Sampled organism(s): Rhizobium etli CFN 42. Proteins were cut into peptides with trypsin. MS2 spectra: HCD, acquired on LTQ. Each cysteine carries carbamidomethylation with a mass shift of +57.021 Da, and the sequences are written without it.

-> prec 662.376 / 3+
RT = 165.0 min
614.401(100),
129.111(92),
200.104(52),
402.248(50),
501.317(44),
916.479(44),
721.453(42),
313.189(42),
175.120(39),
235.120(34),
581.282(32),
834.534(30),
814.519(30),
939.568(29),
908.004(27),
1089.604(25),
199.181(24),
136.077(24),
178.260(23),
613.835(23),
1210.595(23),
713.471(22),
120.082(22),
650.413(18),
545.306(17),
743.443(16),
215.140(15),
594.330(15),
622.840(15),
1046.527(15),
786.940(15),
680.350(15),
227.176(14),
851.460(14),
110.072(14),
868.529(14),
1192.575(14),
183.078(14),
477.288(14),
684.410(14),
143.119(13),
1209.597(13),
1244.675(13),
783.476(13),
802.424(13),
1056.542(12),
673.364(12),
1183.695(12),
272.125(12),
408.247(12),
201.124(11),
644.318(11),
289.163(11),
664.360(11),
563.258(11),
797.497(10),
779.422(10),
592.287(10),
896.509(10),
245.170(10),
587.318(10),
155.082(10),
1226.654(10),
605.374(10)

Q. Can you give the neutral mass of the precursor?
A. By the relation M = (m/z − 1.00728) × 3, M is 1984.106 Da.

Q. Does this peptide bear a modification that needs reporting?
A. Yes, the peptide bears oxidation on M11.

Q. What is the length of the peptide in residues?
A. Residue count: 19.

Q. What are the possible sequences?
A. AQLLTLTGPEM(ox)TVLVGGLR - very high

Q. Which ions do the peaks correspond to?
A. 175.12: y1, 183.08: b2-NH3, 200.10: b2, 313.19: b3, 402.25: y4, 501.32: y5, 594.33: y11^2, 613.84: y12-H2O^2, 614.40: y6, 622.84: y12^2, 664.36: y13-H2O^2, 673.36: y13^2, 713.47: y7, 797.50: y8-NH3, 814.52: y8, 1226.65: y12-H2O, 1244.68: y12
Probable co-eluting peptide: AAEIAALIADIPR/2 at m/z 662.39, with 272.13: b3, 684.41: y6, 868.53: y8, 939.57: y9